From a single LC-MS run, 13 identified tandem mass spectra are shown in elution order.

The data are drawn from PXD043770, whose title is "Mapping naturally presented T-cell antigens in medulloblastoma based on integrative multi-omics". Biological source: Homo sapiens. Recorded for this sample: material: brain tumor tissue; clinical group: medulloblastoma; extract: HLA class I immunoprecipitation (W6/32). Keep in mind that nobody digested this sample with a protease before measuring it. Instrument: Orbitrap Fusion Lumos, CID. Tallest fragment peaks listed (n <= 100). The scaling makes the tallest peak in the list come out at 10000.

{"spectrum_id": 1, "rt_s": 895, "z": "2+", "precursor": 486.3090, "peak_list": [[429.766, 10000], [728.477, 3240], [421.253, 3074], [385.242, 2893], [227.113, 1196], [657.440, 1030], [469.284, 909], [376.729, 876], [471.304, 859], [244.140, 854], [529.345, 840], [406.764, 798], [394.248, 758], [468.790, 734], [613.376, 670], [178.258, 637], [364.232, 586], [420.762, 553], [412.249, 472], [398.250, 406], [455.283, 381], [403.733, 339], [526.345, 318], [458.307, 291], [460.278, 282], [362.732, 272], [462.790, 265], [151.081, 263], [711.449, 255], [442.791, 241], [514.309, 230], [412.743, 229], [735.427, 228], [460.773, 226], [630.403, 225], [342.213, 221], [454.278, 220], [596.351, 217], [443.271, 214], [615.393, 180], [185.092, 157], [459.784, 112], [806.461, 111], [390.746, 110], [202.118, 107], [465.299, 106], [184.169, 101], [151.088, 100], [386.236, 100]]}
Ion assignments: b2-NH3+ 227.113, b2+ 244.140, y3-NH3+ 342.213, b7-NH3++ 376.729, b7++ 385.242, int. AVRA 398.250, b8-NH3++ 412.249, b8++ 420.762, y8++ 442.791, b4+ 443.271, y4+ 458.307, b5+ 514.309, y5+ 529.345, b6-NH3+ 596.351, b6+ 613.376, y6+ 657.440, y7-NH3+ 711.449, y7+ 728.477
Shortlist: {"SRAKAVRAL": "99%"}

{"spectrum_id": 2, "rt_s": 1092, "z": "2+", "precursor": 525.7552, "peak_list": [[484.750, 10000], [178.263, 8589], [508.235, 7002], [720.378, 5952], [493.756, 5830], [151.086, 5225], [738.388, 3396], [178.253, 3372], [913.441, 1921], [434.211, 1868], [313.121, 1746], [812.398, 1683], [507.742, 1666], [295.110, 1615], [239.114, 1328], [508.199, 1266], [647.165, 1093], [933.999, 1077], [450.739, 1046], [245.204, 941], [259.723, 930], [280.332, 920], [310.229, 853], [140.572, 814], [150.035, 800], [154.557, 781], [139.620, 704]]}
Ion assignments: b2+ 239.114, y2-H2O+ 295.110, y2+ 313.121, b8-H2O++ 434.211, p-CH4SO++ 493.756, b7-H2O+ 720.378, b7+ 738.388, y7+ 812.398, y8+ 913.441
Shortlist: {"HTSAVNKM[Oxidation]F": "90%"}

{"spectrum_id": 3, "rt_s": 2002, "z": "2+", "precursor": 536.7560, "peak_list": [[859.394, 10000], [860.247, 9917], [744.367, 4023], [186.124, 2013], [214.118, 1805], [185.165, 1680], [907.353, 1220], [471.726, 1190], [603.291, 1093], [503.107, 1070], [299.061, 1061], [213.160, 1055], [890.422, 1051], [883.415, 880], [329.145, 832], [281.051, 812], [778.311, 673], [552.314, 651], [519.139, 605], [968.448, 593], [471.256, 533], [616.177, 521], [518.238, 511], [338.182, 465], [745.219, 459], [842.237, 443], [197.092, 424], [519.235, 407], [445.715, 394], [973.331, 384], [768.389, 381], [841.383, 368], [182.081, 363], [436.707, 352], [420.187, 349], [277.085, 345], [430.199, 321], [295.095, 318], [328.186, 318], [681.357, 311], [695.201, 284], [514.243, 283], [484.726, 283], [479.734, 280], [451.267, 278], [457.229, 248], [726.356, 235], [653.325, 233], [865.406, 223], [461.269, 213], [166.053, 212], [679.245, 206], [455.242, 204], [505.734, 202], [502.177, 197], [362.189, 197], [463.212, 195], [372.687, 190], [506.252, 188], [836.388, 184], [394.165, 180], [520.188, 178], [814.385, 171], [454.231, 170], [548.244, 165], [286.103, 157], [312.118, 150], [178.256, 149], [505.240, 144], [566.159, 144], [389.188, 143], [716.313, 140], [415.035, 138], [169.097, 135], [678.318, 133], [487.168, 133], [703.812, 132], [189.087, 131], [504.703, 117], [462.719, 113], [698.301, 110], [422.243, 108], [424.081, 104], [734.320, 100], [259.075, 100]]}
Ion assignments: y1+ 182.081, a2+ 186.124, b2-NH3+ 197.092, b2+ 214.118, b3-NH3+ 312.118, b3+ 329.145, y6++ 372.687, y3+ 420.187, y7++ 430.199, y8++ 479.734, y4+ 548.244, b6+ 653.325, y6-H2O+ 726.356, y6+ 744.367, y7-H2O+ 841.383, y7+ 859.394
Shortlist: {"NVDPVQHTY": "99%"}

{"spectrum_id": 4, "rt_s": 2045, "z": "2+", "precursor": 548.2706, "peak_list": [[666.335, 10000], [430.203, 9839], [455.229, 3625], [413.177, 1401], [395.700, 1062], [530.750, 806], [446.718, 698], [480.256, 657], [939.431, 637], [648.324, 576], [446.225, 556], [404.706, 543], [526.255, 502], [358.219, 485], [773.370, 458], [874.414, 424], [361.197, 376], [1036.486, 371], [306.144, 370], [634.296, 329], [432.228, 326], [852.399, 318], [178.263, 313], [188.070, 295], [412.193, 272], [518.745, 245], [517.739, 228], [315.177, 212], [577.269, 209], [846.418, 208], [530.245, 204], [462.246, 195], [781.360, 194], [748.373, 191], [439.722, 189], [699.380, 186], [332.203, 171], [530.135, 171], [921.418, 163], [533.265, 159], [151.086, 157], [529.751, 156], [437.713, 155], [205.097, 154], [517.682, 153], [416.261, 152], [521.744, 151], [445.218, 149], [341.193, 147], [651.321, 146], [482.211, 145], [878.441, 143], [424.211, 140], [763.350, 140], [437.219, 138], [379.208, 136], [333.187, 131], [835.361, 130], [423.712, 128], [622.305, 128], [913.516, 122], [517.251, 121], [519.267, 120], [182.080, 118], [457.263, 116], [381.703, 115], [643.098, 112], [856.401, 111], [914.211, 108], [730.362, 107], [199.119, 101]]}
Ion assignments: y1+ 205.097, y2+ 306.144, b3+ 315.177, int. FGR 361.197, b7++ 395.700, b4-H2O+ 412.193, b4-NH3+ 413.177, b4+ 430.203, b8-H2O++ 437.219, b8-NH3++ 437.713, y3-NH3+ 445.218, b8++ 446.225, y3+ 462.246, y4+ 519.267, b5+ 577.269, b6+ 634.296, y5-H2O+ 648.324, y5+ 666.335, y6-H2O+ 763.350, b7-NH3+ 773.370, y6+ 781.360, y7+ 852.399, b8-NH3+ 874.414, y8-H2O+ 921.418, y8+ 939.431
Shortlist: {"RSADFGRTW": "99%"}

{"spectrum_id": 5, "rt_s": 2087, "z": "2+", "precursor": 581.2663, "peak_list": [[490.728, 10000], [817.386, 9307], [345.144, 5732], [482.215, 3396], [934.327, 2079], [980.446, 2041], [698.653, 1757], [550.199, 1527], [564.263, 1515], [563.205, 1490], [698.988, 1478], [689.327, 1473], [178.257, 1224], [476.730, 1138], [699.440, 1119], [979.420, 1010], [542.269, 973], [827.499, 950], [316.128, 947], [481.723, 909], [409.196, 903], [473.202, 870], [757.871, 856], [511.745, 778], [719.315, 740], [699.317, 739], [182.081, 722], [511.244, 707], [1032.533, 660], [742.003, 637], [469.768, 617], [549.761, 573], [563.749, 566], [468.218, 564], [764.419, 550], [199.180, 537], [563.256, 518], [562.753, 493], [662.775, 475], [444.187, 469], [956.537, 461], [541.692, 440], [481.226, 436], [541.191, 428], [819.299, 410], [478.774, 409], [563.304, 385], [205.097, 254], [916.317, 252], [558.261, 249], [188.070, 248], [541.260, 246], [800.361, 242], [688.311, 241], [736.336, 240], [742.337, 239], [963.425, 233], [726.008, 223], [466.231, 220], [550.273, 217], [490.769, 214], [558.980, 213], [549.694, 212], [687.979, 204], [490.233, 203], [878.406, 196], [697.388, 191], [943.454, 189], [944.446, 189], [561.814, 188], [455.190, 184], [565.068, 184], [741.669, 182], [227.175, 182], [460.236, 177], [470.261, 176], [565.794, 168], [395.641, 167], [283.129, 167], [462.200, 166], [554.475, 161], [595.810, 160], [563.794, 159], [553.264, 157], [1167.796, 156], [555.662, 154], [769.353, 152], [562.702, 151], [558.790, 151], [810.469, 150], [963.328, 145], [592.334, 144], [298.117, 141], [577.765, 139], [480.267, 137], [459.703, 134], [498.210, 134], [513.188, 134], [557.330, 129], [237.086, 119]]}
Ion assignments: y1+ 182.081, y2+ 345.144, b7++ 409.196, b4-H2O+ 444.187, y3-H2O+ 455.190, b4+ 462.200, y3+ 473.202, b8-H2O++ 481.723, b8-NH3++ 482.215, b8++ 490.728, b6+ 689.327, b7-NH3+ 800.361, b7+ 817.386, y7+ 943.454, b8-NH3+ 963.425, b8+ 980.446
Shortlist: {"M[Oxidation]ADKNIQYY": "99%"}
Further peaks fit a co-eluting peptide: KTKEVIQEW/2 at m/z 580.82, with y1+ 205.097, b6+ 699.440, b7+ 827.499, b8+ 956.537, y8+ 1032.533

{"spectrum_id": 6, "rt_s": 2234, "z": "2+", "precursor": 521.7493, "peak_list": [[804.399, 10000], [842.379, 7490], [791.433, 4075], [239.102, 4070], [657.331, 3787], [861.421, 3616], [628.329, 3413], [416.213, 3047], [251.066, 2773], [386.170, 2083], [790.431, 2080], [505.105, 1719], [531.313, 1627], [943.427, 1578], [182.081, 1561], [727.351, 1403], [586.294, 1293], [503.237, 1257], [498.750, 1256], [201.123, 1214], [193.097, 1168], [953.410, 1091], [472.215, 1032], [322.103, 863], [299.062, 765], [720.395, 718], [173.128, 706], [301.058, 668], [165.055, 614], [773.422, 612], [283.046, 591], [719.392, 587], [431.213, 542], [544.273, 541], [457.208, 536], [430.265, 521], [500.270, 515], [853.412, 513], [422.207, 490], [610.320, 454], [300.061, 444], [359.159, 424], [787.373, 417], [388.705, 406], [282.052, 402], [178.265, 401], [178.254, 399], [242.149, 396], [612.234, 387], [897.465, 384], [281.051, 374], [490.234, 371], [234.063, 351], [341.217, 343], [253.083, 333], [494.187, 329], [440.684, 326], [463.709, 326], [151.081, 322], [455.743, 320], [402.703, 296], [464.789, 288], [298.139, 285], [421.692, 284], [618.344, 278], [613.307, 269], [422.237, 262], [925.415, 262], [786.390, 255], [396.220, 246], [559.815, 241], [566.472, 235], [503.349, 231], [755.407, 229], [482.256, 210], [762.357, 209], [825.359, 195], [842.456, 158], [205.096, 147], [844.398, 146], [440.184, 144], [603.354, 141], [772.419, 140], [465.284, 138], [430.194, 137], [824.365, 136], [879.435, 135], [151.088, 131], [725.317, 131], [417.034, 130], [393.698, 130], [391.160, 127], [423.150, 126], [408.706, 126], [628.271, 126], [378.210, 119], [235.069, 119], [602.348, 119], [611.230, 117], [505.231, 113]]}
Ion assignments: a2+ 173.128, y1+ 182.081, b2+ 201.123, int. FG 205.096, y2+ 239.102, b3-H2O+ 298.139, y3+ 386.170, b7-H2O++ 393.698, b7++ 402.703, y7++ 421.692, b8-H2O++ 422.207, b4+ 430.194, b8++ 431.213, y4+ 457.208, y8++ 472.215, b5+ 586.294, y5+ 613.307, b6+ 657.331, y6+ 727.351, b7-H2O+ 786.390, b7-NH3+ 787.373, b7+ 804.399, y7-H2O+ 824.365, y7-NH3+ 825.359, y7+ 842.379, b8-NH3+ 844.398, b8+ 861.421, y8-H2O+ 925.415, y8+ 943.427
Shortlist: {"VTDNRAFGY": "99%"}

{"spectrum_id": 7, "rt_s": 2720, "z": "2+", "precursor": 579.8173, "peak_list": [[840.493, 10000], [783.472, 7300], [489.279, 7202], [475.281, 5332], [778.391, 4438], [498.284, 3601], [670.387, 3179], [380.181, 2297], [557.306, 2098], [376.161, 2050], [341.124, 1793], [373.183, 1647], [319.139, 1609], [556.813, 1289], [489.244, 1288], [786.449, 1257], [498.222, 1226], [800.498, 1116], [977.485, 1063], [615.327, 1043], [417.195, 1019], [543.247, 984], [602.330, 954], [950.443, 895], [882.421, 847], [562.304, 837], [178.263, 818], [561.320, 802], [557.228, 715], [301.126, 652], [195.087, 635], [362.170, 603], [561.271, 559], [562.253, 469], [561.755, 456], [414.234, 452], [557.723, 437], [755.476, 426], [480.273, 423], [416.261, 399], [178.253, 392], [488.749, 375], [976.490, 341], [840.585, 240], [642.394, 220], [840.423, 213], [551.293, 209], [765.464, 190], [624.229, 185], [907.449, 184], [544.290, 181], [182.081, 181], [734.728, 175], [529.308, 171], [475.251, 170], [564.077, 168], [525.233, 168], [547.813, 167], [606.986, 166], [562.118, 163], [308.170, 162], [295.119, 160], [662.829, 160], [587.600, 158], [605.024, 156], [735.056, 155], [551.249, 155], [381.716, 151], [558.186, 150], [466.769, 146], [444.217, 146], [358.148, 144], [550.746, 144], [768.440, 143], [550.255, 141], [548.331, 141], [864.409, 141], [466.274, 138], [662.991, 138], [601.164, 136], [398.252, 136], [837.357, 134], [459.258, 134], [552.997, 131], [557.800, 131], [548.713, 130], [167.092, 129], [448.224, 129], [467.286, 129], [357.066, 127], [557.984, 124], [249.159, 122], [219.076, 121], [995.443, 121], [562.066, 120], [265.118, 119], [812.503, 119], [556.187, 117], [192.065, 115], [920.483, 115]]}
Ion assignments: int. GH-CO 167.092, y1+ 182.081, int. GH 195.087, int. LGH 308.170, y2+ 319.139, y3-H2O+ 358.148, b3+ 373.183, y3+ 376.161, b4+ 444.217, b9-H2O++ 480.273, y4+ 489.244, b9++ 489.279, a5+ 529.308, b5+ 557.306, y5+ 602.330, a6+ 642.394, b6+ 670.387, a7+ 755.476, b7-H2O+ 765.464, b7+ 783.472, y7+ 786.449, b8+ 840.493
Shortlist: {"RTDAILLGHY": "99%"}
Further peaks fit a co-eluting peptide: RTM[Oxidation]PIYPTY/2 at m/z 579.29, with y3+ 380.181, y4+ 543.247, b5+ 615.327, b6+ 778.391, b8+ 976.490

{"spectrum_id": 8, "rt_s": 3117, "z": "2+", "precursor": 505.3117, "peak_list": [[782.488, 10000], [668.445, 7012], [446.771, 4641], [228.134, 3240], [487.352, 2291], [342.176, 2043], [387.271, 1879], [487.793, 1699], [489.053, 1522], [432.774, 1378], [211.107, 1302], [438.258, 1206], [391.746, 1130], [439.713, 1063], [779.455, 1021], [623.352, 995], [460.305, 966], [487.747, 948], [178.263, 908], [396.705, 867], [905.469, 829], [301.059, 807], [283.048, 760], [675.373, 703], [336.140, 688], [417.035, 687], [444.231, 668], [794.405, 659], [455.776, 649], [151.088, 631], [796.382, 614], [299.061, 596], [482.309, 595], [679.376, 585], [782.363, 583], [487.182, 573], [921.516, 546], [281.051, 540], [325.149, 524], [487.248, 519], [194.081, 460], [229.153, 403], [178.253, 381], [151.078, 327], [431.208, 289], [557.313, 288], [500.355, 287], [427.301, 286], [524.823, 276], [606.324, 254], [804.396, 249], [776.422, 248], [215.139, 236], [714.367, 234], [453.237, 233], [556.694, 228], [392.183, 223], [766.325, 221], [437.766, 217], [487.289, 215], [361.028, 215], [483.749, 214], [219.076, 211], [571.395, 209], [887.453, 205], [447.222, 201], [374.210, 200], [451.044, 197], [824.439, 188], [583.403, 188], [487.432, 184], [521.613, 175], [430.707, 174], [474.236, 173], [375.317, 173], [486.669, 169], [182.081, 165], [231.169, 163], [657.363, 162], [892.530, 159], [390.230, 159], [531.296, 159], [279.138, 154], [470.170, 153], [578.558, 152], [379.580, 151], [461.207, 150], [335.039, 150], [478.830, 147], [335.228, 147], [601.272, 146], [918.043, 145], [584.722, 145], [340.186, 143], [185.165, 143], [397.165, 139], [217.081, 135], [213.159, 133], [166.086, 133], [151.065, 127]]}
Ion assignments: b2-NH3+ 211.107, y2-H2O+ 213.159, b2+ 228.134, y2+ 231.169, b3-NH3+ 325.149, b3+ 342.176, y3+ 387.271, b7++ 390.230, y7++ 391.746, b8-H2O++ 437.766, b8-NH3++ 438.258, b8++ 446.771, y8++ 455.776, y4+ 500.355, y5+ 571.395, b6-NH3+ 606.324, b6+ 623.352, y6+ 668.445, b7+ 779.455, y7+ 782.488, b8+ 892.530
Shortlist: {"VQNPALRLV": "99%"}

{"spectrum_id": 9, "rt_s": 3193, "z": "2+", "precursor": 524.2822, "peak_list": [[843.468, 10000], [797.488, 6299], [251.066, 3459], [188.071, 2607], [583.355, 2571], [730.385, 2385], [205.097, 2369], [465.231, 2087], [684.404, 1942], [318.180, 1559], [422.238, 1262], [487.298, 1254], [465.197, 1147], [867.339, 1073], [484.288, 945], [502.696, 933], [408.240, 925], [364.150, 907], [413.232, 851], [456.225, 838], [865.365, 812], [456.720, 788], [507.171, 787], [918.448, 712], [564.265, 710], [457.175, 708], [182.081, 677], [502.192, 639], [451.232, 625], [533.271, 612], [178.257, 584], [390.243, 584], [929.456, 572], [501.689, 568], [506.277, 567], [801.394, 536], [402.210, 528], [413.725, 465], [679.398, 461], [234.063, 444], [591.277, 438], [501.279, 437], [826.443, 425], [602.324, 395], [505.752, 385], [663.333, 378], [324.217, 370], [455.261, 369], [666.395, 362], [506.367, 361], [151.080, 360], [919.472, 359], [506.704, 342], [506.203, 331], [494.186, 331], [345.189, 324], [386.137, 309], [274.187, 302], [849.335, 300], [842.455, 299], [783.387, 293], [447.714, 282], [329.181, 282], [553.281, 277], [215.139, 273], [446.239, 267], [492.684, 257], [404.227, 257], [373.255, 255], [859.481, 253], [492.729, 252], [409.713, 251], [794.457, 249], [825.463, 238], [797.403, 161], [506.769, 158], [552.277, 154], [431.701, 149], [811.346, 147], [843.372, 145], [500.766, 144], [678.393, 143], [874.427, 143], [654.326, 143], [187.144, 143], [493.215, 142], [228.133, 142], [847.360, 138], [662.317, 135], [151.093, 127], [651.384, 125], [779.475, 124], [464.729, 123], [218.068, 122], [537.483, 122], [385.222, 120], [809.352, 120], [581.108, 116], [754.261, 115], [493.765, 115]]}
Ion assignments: y1+ 205.097, y2+ 318.180, int. ISQ 329.181, b3+ 345.189, b4+ 402.210, b8-H2O++ 413.232, b8-NH3++ 413.725, b8++ 422.238, y3+ 446.239, y4+ 533.271, b6+ 602.324, b7+ 730.385, b8-H2O+ 825.463, b8-NH3+ 826.443, y7-NH3+ 842.455, b8+ 843.468, y7+ 859.481
Shortlist: {"STRGISQLW": "99%"}

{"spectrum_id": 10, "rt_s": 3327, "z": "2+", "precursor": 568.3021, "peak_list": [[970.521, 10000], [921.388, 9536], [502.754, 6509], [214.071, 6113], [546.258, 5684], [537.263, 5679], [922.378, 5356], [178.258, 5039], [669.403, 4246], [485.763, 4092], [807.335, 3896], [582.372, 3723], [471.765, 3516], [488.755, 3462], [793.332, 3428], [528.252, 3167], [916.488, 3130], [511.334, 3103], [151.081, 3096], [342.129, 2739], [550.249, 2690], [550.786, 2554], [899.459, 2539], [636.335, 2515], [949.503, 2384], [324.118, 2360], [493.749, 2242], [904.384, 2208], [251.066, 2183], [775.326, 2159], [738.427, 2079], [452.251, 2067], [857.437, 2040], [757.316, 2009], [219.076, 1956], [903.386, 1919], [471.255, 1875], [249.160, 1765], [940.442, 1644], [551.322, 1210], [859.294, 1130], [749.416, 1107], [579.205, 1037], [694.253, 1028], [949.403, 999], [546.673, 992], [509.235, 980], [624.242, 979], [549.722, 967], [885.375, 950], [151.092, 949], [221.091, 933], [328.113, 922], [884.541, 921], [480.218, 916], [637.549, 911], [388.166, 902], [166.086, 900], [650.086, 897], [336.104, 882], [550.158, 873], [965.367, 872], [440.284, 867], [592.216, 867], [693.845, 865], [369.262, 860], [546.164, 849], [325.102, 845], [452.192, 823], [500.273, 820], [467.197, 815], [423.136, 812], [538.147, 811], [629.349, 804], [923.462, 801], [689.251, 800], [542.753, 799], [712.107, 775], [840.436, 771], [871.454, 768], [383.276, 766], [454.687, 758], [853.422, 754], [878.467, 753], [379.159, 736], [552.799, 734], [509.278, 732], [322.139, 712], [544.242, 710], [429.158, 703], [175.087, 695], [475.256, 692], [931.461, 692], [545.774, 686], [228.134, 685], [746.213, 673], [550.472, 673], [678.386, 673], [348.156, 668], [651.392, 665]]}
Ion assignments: y1+ 166.086, y8++ 475.256, b9++ 485.763, b5+ 500.273, y5+ 636.335, y6+ 749.416, b8+ 857.437, y7+ 878.467, y8+ 949.503, b9+ 970.521
Shortlist: {"VSAEIKNDLF": "90%"}

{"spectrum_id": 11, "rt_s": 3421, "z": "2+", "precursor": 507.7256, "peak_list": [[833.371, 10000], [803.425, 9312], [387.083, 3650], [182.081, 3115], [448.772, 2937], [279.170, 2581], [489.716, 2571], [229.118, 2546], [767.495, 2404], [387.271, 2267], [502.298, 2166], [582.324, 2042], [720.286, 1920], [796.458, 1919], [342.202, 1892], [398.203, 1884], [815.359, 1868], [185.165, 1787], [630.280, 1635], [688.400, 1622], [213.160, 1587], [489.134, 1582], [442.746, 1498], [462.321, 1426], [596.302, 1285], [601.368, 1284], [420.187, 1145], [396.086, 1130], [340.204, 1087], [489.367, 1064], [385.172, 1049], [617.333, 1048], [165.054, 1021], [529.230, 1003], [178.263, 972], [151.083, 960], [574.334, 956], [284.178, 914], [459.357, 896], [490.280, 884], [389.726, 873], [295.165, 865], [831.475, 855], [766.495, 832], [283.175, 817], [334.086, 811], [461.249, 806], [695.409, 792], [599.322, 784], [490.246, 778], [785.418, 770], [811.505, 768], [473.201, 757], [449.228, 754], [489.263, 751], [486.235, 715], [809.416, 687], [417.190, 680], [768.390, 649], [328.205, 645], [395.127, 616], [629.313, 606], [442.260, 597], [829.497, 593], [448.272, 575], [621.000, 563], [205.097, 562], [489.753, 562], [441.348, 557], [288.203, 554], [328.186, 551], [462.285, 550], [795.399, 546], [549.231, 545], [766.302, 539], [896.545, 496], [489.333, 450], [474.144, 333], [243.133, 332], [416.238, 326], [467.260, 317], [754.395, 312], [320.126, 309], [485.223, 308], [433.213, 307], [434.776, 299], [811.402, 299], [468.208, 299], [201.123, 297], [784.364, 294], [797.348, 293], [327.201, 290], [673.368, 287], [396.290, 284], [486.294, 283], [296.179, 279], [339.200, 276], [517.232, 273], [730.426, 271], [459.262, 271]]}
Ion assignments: y1+ 182.081, b4+ 385.172, b5-H2O+ 468.208, y4+ 529.230, y5+ 630.280, b8-H2O+ 815.359, b8+ 833.371
Shortlist: {"[Gln->pyro-Glu]-QTATTTM[Oxidation]VY": "90%"}
Further peaks fit a co-eluting peptide: VLDSVDVRL/2 at m/z 508.29, with b2+ 213.160, y2+ 288.203, b3+ 328.186, y3+ 387.271, y4+ 502.298, y5+ 601.368, b6+ 629.313, y6+ 688.400, y7+ 803.425

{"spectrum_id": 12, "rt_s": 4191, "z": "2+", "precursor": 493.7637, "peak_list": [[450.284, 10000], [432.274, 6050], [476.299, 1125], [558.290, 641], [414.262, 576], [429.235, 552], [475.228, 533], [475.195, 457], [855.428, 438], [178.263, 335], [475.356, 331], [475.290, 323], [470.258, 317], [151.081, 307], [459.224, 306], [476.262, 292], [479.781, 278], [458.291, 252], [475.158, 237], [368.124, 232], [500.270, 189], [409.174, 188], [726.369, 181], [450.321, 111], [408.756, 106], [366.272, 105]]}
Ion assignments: y4+ 429.235, y5+ 500.270, b5+ 558.290, b7+ 726.369, b8+ 855.428
Shortlist: {"FLPEAPAEL": "90%"}

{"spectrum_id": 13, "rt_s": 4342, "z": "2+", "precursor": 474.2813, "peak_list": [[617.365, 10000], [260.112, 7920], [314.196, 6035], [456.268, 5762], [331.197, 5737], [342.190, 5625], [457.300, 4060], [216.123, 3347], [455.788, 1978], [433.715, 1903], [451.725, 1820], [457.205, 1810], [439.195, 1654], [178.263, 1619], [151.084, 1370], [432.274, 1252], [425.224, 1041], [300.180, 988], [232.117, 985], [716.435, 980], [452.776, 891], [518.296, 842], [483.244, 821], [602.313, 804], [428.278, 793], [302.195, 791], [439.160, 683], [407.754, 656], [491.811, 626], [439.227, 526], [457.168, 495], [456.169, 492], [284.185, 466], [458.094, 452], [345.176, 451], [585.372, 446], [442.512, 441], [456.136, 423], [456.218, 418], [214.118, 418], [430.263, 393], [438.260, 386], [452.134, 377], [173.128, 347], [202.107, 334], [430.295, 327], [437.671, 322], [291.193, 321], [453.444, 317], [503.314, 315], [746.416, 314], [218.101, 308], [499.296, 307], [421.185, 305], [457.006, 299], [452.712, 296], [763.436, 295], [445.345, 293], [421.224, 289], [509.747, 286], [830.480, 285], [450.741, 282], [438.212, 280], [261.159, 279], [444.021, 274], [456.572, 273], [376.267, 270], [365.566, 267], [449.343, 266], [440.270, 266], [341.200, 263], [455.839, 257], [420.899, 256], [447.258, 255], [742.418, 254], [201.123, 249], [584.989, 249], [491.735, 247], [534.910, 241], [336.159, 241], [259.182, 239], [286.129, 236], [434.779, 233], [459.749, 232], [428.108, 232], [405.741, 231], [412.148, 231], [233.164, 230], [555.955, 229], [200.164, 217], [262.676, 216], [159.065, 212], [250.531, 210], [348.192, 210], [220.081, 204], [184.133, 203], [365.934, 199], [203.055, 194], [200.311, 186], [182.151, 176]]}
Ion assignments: y2-H2O+ 214.118, y3+ 331.197, b3+ 348.192, y4+ 430.263, b4+ 447.258, b5+ 518.296, b6+ 617.365, b7+ 716.435, y7-NH3+ 746.416, y7+ 763.436, b8+ 830.480
Shortlist: {"ALYVAVVNV": "99%"}